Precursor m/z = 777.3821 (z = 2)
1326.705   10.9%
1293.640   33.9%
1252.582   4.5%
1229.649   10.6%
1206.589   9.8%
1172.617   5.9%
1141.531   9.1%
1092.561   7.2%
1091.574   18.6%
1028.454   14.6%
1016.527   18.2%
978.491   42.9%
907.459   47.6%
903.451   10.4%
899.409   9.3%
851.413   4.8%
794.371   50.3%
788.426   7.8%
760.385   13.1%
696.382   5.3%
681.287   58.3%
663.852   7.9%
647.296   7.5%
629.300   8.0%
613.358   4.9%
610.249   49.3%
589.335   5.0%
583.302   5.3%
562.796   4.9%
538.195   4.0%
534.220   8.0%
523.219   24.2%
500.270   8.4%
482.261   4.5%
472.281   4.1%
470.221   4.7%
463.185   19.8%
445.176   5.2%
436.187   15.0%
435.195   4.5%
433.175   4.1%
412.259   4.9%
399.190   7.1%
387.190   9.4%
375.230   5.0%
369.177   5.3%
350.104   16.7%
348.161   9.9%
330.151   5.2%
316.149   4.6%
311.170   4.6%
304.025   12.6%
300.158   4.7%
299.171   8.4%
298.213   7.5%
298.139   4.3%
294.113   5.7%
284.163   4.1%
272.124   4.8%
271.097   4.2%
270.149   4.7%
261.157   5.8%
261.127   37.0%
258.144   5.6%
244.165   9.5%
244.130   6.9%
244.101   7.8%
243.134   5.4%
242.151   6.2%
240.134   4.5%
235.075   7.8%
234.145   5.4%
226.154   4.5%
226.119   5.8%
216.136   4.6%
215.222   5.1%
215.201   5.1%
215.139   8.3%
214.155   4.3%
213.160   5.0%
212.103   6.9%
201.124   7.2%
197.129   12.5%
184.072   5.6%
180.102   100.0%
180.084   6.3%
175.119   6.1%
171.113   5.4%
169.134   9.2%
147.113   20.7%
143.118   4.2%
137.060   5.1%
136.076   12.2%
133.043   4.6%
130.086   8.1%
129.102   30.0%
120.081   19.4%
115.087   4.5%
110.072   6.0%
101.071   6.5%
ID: LM[+15.9949]SDLALLASSC[+57.0215]EK - confident, 99%
Formula: C64H112N16O24S2
Error: +1.3 ppm
Bond coverage: 11 of 13
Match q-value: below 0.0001
Measured neutral mass: 1552.750 Da
Residues the ladder does not order: L1-M2, C12-E13
What each peak is: 129.102 (y1-H2O); 130.086 (y1-NH3); 133.043 (imm(C(cam))); 147.113 (y1); 197.129 (b2-CH4SO); 235.075 (int(M[+15.9949]S)); 258.144 (y2-H2O); 261.127 (b2); 298.139 (int(SDL-H2O)); 298.213 (int(LAL)); 316.149 (int(SDL)); 330.151 (b3-H2O); 348.161 (b3); 350.104 (int(M[+15.9949]SD)); 387.190 (int(SDLA)); 399.190 (b4-CH4SO); 436.187 (y3); 445.176 (b4-H2O); 463.185 (b4); 523.219 (y4); 610.249 (y5); 629.300 (b6-H2O); 681.287 (y6); 760.385 (b7); 794.371 (y7); 907.459 (y8); 978.491 (y9); 1091.574 (y10); 1293.640 (y12)
Another precursor seems to contribute: IGLQLESSFENTSK [z=2] - 171.113 (b2); 234.145 (y2); 412.259 (b4); 899.409 (y8); 1028.454 (y9); 1141.531 (y10)

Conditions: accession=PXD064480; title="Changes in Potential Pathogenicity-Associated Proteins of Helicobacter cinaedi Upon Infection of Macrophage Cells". Source organism: Helicobacter cinaedi CCUG 18818 = ATCC BAA-847. Recorded for this sample: strain: ATCC BAA-847. For digestion, trypsin was used. The peptides were measured on Q Exactive HF.